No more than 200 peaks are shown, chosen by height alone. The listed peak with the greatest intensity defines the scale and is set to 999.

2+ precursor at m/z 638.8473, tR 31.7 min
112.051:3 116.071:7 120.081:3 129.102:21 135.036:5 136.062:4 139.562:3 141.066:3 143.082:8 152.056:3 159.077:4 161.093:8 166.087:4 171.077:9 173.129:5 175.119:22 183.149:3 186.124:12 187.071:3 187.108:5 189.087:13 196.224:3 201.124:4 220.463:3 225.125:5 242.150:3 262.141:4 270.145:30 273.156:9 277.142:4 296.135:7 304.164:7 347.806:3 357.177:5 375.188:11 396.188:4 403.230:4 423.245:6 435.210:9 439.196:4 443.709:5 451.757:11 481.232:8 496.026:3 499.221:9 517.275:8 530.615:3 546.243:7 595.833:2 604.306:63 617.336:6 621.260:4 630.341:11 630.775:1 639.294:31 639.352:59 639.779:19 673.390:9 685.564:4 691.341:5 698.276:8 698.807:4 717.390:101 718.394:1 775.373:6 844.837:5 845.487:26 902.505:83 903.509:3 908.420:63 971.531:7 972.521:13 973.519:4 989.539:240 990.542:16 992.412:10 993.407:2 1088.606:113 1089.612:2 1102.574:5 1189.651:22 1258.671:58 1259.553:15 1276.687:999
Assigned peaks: 175.119 y1, 304.164 y2, 403.230 y3, 517.275 y4, 604.306 y5, 717.390 y6, 845.487 y7, 423.245 y7(2+), 902.505 y8, 451.757 y8(2+), 989.539 y9, 1088.606 y10, 1189.651 y11, 189.087 b2, 375.188 b4, 673.390 b7, 1102.574 b11, 971.531 y9-18, 972.521 y9-17, 171.077 b2-18, 270.145 b3-18, 357.177 b4-18, 161.093 a2, 1276.687 p, 273.156 int(SGK), 718.394 y6 iso1, 903.509 y8 iso1, 973.519 y9-17 iso1, 990.542 y9 iso1, 1089.612 y10 iso1
Sequences that fit:
1. STVSGKLSNVER, almost certain
Modifications: none
Error: +1.4 ppm
Explained intensity: 79%
Backbone bonds with an ion: 11 of 11
Source protein: SH3 domain-containing protein 19 (SH3D19, Q5HYK7)
Protein positions: 290-301
Taxon: Homo sapiens
Order not fixed by the main ion series: none

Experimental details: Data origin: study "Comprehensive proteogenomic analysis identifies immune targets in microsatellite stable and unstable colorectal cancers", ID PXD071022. In terms of species, the sample is from Homo sapiens. Conditions of this sample: material: primary tumor tissue (colon); clinical group: colorectal adenocarcinoma; extract: HLA class I peptides (W6/32 immunoprecipitation). Data were acquired on peptides that had not been treated with a protease. The mass spectrometer used for acquisition was Orbitrap Ascend.